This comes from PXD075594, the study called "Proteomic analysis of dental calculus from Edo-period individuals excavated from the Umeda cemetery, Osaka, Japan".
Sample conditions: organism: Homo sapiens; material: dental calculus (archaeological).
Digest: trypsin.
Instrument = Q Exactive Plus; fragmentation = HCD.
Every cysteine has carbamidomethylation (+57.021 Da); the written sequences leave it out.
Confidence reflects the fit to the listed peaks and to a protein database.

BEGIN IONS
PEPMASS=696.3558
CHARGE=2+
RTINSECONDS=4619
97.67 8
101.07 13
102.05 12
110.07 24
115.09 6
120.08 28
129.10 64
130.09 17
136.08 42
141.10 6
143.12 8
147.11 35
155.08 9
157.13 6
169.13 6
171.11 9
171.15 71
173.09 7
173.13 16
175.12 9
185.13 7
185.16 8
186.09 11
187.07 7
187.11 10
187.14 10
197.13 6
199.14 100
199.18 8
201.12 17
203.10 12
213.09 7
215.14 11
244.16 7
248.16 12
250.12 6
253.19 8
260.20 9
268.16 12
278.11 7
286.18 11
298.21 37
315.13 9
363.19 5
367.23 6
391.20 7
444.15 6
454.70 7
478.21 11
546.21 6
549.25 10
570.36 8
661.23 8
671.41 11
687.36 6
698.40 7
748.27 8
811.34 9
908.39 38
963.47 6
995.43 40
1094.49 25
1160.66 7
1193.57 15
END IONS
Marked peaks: immonium F 120.08 | y1-18 129.10 | y1-17 130.09 | y1 147.11 | a2 171.15 | internal AD 187.07 | internal VS 187.11 | b2 199.14 | internal PD 213.09 | y2 248.16 | internal VVS-18 268.16 | internal VVS 286.18 | b3 298.21 | y3 363.19 | y8^2+ 454.70 | y4 478.21 | y5 549.25 | y7 811.34 | y8 908.39 | y9 995.43 | y10 1094.49 | y11 1193.57
Candidate sequences:
#1 VVVVSPDFADN[Deamidated]TK - 99%
Mods: deamidation on N11 | Chemical formula: C62H98N14O22 | Monoisotopic mass: 1390.6980 Da | Explained intensity: 59% | Observed mass: 1390.697 Da | Residues whose order the peaks leave open: D7-F8